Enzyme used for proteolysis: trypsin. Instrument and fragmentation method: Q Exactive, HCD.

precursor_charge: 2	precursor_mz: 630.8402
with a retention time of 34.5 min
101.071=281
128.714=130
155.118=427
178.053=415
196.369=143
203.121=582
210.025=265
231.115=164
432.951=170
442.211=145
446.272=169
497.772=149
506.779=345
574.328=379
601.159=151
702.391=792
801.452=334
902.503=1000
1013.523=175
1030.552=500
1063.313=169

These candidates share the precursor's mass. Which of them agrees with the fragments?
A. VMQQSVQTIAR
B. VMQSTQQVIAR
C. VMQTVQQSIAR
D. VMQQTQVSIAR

C
Ion types: b and y; matched: 3 for A, 3 for B, 7 for C and 4 for D.

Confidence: very high, 99%
Ion assignments: 101.071 [imm Q] | 203.121 [a(2)] | 231.115 [b(2)] | 442.211 [b(4)-H2O] | 446.272 [y(4)] | 506.779 [y(9)-H2O++] | 574.328 [y(5)] | 702.391 [y(6)] | 801.452 [y(7)] | 902.503 [y(8)] | 1013.523 [y(9)-NH3] | 1030.552 [y(9)]